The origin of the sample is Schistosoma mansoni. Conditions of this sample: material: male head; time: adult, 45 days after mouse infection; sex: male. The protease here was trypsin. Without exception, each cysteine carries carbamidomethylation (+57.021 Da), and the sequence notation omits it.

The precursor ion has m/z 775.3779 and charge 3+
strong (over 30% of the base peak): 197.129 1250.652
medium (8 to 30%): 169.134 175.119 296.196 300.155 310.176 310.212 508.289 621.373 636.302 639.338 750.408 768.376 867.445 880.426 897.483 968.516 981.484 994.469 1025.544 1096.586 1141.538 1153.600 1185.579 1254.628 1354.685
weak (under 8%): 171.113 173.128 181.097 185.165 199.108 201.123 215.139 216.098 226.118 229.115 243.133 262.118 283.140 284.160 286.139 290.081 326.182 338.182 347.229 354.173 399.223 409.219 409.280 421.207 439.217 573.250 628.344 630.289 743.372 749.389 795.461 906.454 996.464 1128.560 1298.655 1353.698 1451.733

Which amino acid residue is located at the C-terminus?
Arginine [R].

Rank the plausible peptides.
NTLEDECVIPGAGAFELVAYR [almost certain, 99%]

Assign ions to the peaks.
ion	m/z
y12	1250.652
y11	1153.600
y9	1025.544
y7	897.483
y6	750.408
int(VIP)	310.212
y5	621.373
y1	175.119
y10	1096.586
y4	508.289
y16-18^2	867.445
y8	968.516
int(PGA)	226.118
int(PGAG)	283.140
y3	409.219
b2	216.098
y2	338.182
b5	573.250
Likely co-fragmented peptide: VPVLFNMICESLK (2+), giving b2 197.129, b3 296.196, y3 347.229, b4 409.280, y5 636.302, y6 749.389, y7 880.426, y8 994.469, y9 1141.538, y10 1254.628, y11 1353.698